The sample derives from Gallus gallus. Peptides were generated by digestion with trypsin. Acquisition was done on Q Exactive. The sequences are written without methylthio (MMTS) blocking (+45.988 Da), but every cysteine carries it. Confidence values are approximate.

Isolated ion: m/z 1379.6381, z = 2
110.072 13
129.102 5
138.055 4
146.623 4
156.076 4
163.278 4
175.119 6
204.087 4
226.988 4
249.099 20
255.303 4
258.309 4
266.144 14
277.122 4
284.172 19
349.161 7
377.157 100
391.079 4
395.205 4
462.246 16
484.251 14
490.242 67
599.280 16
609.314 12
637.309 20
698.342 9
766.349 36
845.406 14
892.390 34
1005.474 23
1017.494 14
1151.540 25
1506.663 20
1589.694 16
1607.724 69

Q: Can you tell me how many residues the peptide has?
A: 24 residues.

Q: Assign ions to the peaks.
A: 110.072 (immonium H), 129.102 (y1-H2O), 249.099 (b2), 284.172 (y2), 349.161 (a3), 377.157 (b3), 395.205 (y3-H2O), 462.246 (a4), 484.251 (y4), 490.242 (b4), 599.280 (y5), 609.314 (a5), 637.309 (b5), 698.342 (y6), 766.349 (b6), 845.406 (y7), 892.390 (b8-H2O), 1005.474 (b9-H2O), 1017.494 (y9), 1151.540 (b10), 1589.694 (y14-H2O), 1607.724 (y14)

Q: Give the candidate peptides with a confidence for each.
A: (-17.03)-QHQIFEGSLQPDNTYTAFVDAEHK (very strong, 99%)

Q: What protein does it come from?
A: Triacylglycerol lipase (PNLIPRP1, A0A8V0ZJ81), residues 386 to 409 (other genes whose proteins hold it: 1).

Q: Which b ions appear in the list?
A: b2, b3, b4, b5, b6 and b10.